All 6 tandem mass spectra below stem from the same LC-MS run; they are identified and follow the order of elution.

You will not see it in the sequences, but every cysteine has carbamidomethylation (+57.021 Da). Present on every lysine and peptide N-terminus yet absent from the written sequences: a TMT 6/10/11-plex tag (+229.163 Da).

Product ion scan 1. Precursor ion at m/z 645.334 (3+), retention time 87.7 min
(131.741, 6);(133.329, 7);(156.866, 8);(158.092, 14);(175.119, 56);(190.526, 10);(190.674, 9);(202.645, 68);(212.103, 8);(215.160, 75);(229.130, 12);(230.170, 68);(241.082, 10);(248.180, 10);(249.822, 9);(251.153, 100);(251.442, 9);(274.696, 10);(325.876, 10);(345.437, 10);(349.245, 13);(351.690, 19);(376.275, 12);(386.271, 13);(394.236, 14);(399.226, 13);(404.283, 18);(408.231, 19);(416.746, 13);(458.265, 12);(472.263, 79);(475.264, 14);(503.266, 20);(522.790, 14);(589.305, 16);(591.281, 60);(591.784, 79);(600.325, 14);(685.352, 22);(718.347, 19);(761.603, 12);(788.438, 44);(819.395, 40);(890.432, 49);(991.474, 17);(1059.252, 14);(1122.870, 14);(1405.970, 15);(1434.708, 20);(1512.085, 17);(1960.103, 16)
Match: RN(deam)NSLQTATENTQAR
Match confidence: confident, 98%
Cleavages seen: 11 of 14
Peak identities: 158.092 y1-NH3, 175.119 y1, 229.130 y2-NH3, 230.170 cleaved tag, 251.153 b2²⁺, 351.690 b4²⁺, 386.271 b1, 399.226 b5-H2O²⁺, 408.231 b5²⁺, 472.263 b6²⁺, 475.264 y4, 522.790 b7²⁺, 589.305 y5, 685.352 b4-NH3, 718.347 y6, 819.395 y7, 890.432 y8, 991.474 y9

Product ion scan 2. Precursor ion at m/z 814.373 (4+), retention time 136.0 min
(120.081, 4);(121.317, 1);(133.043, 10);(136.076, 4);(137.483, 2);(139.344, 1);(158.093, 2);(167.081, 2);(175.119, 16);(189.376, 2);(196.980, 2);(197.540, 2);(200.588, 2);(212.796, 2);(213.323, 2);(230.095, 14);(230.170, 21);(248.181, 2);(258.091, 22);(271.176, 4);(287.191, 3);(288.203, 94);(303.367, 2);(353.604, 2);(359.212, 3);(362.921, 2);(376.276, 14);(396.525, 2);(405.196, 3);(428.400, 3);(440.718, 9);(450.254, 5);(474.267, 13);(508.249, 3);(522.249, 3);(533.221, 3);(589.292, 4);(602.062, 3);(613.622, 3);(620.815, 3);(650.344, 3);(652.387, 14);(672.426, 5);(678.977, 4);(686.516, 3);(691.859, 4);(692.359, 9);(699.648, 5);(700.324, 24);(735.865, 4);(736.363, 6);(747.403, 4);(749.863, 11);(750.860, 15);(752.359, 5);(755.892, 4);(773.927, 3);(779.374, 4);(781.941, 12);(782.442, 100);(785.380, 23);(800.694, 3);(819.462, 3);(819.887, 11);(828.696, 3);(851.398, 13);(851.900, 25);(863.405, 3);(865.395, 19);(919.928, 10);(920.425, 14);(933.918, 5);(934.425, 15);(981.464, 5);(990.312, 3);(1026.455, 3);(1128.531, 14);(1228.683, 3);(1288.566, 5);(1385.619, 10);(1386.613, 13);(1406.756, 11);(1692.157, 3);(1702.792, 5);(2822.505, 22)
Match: GYCNRYPVCVACHPCFQTYDADLR via the M+3 peak
Match confidence: confident, 99%
Cleavages seen: 17 of 23
Peak identities: 120.081 imm(F), 133.043 imm(C(cam)), 136.076 imm(Y), 158.093 y1-NH3, 175.119 y1, 230.170 cleaved tag, 271.176 y2-NH3, 287.191 b1, 288.203 y2, 440.718 b5²⁺, 450.254 b2, 474.267 y4, 522.249 b6²⁺, 533.221 internal-PCFQ, 589.292 y5, 700.324 b9²⁺, 749.863 b10²⁺, 752.359 y6, 785.380 b11²⁺, 863.405 b5-NH3, 865.395 b12²⁺, 933.918 b13²⁺, 934.425 b13²⁺ iso1, 981.464 y8, 1026.455 b23³⁺, 1128.531 y9, 1288.566 y10, 1385.619 y11, 1386.613 y11 iso1

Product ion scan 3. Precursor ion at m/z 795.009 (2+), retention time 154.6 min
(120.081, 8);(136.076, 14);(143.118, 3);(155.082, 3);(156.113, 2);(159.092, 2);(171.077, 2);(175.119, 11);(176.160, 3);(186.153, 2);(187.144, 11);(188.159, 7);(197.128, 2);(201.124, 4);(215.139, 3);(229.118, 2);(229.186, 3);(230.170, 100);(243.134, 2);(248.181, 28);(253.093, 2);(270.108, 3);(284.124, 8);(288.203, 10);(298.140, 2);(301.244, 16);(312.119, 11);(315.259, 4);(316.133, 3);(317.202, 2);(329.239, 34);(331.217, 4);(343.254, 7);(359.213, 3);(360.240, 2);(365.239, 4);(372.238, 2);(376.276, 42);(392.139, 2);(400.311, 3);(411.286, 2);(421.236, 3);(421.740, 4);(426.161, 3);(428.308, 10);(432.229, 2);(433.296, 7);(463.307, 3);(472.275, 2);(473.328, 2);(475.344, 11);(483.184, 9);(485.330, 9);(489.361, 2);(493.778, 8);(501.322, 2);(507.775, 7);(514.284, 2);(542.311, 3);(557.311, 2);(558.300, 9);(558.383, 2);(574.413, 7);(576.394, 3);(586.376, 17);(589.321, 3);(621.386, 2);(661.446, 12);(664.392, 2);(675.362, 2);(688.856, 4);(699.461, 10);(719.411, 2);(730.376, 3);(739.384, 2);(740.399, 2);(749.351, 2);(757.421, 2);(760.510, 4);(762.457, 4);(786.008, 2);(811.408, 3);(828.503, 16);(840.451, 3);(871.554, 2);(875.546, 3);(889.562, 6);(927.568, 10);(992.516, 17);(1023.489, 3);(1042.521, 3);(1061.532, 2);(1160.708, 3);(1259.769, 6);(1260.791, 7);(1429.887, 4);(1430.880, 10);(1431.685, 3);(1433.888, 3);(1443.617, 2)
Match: VVGTIEVSVVK via the M+1 peak
Match confidence: confident, 99%
Cleavages seen: 10 of 10
Peak identities: 230.170 cleaved tag, 301.244 a1, 329.239 b1, 376.276 y1, 400.311 a2, 428.308 b2, 475.344 y2, 485.330 b3, 558.383 a4, 574.413 y3, 586.376 b4, 621.386 y10-H2O²⁺, 661.446 y4, 699.461 b5, 760.510 y5, 828.503 b6, 889.562 y6, 927.568 b7, 1160.708 y9, 1259.769 y10

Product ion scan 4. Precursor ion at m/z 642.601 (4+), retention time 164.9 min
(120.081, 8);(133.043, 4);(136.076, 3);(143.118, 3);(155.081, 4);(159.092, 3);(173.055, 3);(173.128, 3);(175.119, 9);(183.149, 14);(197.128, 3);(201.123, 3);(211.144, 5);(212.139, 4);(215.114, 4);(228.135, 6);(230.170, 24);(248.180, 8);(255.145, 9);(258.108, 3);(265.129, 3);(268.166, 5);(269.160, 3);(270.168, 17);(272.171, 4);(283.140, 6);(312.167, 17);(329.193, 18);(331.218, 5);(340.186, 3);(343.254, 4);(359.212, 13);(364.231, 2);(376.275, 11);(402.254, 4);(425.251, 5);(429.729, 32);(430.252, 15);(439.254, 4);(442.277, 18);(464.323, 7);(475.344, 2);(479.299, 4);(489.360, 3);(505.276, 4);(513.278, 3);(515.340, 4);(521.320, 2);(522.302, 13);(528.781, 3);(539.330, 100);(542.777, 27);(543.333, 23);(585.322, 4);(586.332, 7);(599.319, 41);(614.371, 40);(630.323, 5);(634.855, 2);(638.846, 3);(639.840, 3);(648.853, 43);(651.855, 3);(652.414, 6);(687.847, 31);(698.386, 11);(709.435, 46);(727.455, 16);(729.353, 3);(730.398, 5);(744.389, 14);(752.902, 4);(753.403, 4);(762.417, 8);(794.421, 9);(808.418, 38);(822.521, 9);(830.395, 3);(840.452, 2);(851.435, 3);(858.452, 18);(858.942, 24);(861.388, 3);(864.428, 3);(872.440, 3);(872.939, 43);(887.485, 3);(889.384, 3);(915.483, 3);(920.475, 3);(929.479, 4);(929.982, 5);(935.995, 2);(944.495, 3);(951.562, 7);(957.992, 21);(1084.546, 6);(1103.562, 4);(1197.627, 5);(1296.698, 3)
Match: EALALCTDRDLQEIGIPLGPR via the M+1 peak
Match confidence: confident, 99%
Cleavages seen: 18 of 20
Peak identities: 133.043 imm(C(cam)), 155.081 internal-GP, 175.119 y1, 183.149 internal-IP-CO, 211.144 internal-IP, 230.170 cleaved tag, 255.145 y2-NH3, 258.108 internal-QE, 268.166 internal-GIP, 270.168 y5²⁺, 272.171 y2, 312.167 y3-NH3, 329.193 y3, 331.218 a1, 359.212 b1, 402.254 a2, 425.251 y4-NH3, 430.252 b2, 442.277 y4, 513.278 internal-RDLQ, 515.340 a3, 522.302 y5-NH3, 539.330 y5, 543.333 b3, 614.371 b4, 652.414 y6, 687.847 b10²⁺, 709.435 y7, 727.455 b5, 744.389 b11²⁺, 808.418 b12²⁺, 822.521 y8, 840.452 y15²⁺, 864.428 b13-NH3²⁺, 872.939 b13²⁺, 887.485 b6, 920.475 y16²⁺, 929.479 b14²⁺, 929.982 b14²⁺ iso1, 951.562 y9, 957.992 b15²⁺, 1103.562 b8

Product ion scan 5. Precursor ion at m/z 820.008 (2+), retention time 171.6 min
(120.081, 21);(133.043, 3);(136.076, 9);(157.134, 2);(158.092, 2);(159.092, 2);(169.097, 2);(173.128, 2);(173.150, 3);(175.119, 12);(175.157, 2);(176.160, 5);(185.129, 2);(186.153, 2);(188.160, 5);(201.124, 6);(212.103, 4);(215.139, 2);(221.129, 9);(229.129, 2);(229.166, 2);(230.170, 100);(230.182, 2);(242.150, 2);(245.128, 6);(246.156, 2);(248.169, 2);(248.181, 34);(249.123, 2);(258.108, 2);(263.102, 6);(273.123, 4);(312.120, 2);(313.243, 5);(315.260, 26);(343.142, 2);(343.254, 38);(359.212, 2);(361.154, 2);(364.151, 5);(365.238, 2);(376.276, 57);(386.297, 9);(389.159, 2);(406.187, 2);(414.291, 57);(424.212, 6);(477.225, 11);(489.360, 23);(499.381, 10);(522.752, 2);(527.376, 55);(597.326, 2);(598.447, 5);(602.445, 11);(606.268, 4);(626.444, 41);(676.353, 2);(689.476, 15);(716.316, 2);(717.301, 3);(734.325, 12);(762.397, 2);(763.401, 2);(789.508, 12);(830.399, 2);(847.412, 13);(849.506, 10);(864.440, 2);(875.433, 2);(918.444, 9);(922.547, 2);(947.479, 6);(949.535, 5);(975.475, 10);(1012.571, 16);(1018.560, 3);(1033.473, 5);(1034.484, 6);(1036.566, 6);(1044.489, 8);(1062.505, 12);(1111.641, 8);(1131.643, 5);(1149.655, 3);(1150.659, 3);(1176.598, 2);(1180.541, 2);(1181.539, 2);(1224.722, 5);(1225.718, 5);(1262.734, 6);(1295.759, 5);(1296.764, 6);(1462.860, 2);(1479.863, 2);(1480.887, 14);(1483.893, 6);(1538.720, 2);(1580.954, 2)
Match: LALVYCSLIK via the M+1 peak
Match confidence: confident, 99%
Cleavages seen: 9 of 9
Peak identities: 133.043 imm(C(cam)), 136.076 imm(Y), 157.134 internal-AL-CO, 173.128 internal-SL-CO, 185.129 internal-AL, 201.124 internal-SL, 230.170 cleaved tag, 315.260 a1, 343.142 internal-CSL-H2O, 343.254 b1, 361.154 internal-CSL, 376.276 y1, 386.297 a2, 414.291 b2, 489.360 y2, 499.381 a3, 527.376 b3, 598.447 a4, 602.445 y3, 626.444 b4, 689.476 y4, 789.508 b5, 849.506 y5, 949.535 b6, 1012.571 y6, 1018.560 b7-H2O, 1036.566 b7, 1111.641 y7, 1131.643 b8-H2O, 1149.655 b8, 1150.659 b8 iso1, 1224.722 y8, 1225.718 y8 iso1, 1262.734 b9, 1295.759 y9, 1296.764 y9 iso1

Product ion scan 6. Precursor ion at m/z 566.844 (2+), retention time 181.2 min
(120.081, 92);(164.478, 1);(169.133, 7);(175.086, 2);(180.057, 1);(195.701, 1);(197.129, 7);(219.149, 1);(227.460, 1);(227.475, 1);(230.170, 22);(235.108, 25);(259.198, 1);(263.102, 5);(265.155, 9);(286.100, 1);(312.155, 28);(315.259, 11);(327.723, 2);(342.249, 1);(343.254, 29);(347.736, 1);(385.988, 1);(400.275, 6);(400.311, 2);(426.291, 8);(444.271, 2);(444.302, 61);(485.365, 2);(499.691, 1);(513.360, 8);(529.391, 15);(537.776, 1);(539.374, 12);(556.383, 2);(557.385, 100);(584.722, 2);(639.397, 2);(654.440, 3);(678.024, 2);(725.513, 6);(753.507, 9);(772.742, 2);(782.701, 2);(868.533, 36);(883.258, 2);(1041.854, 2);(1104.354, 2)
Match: ITLPVDFV
Match confidence: confident, 99%
Cleavages seen: 6 of 7
Peak identities: 120.081 imm(F), 169.133 internal-PV-CO, 197.129 internal-PV, 230.170 cleaved tag, 235.108 internal-DF-CO, 263.102 internal-DF, 265.155 y2, 312.155 internal-PVD, 315.259 a1, 343.254 b1, 426.291 b2-H2O, 444.302 b2, 529.391 a3, 539.374 b3-H2O, 557.385 b3, 654.440 b4, 725.513 a5, 753.507 b5, 868.533 b6

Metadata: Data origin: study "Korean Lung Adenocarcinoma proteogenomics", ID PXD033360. The specimen is from Homo sapiens. Sample details: material: lung tissue; clinical group: never-smoker lung adenocarcinoma without EGFR or ALK alteration; extract: tryptic peptides, high-pH reversed-phase fraction, global proteome; fraction: 14. enzyme=trypsin. Acquisition: HCD on Q Exactive.